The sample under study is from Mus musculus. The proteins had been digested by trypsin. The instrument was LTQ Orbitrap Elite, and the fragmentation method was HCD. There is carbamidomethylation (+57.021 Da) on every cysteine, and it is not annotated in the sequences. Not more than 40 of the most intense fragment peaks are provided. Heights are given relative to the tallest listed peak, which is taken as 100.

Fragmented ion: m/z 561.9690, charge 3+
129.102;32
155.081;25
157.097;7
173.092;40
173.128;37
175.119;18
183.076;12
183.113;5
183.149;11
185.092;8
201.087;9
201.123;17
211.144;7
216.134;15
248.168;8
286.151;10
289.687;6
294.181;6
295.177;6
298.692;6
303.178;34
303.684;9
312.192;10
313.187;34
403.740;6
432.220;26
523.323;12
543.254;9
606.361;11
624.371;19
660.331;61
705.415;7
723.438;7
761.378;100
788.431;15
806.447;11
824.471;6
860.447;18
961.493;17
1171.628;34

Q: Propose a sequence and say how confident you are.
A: EAPSKPITVTVEEQR
Chance of being right: 0.99
Could also be: none close

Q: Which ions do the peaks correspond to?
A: 157.097 is internal PS-CO, 173.092 is a2, 173.128 is internal TV-CO, 175.119 is y1, 183.076 is b2-H2O, 183.113 is internal TV-H2O, 183.149 is internal PI-CO, 185.092 is internal PS, 201.087 is b2, 201.123 is internal TV, 211.144 is internal PI, 216.134 is internal SK, 286.151 is y2-NH3, 294.181 is internal PIT-H2O, 295.177 is internal PSK-H2O, 303.178 is y2, 312.192 is internal PIT, 313.187 is internal PSK, 432.220 is y3, 523.323 is internal PSKPI, 543.254 is y4-H2O, 624.371 is internal PSKPIT, 660.331 is y5, 761.378 is y6, 806.447 is b8-H2O, 860.447 is y7, 961.493 is y8, 1171.628 is y10

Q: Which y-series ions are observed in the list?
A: y1, y2, y3, y5, y6, y7, y8 and y10.